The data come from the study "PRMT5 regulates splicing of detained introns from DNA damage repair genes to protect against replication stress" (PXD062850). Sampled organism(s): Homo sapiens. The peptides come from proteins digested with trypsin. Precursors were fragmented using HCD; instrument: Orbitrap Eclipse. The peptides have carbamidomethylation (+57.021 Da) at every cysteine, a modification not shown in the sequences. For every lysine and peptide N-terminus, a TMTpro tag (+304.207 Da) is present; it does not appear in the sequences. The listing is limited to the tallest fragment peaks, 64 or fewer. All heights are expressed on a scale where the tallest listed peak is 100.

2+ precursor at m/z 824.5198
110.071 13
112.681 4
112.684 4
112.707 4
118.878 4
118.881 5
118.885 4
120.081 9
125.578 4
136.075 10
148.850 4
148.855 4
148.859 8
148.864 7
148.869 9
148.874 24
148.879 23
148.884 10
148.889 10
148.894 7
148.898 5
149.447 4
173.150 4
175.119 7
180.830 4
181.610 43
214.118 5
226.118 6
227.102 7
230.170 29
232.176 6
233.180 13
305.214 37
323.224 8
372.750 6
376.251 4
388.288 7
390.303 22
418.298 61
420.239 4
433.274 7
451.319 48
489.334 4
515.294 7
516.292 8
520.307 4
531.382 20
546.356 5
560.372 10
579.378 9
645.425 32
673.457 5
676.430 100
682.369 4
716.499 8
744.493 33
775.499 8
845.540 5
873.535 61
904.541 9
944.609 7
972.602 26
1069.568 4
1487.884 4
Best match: LLNVEVPQK (prob. 0.99)
Molecular formula: C63[13C]14H132N14[15N]4O20
Calculated mass: 1647.0216 Da
Precursor error: +2.1 ppm
Bond coverage: 8 of 8
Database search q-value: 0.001
From protein: Inner centromere protein (INCENP, Q9NQS7)
Protein positions: 362-370
Organism: Homo sapiens
Observed mass: 1647.025 Da
Order taken from the database: none
Peak identities:
y3	676.430
b5	873.535
b1	418.298
y1	451.319
intact tag	305.214
b4	744.493
b3	645.425
b6	972.602
a1	390.303
b2	531.382
y2	579.378
y5	904.541
y4	775.499
a4	716.499
a6	944.609
int(PQ)	226.118
int(NV)	214.118
a5	845.540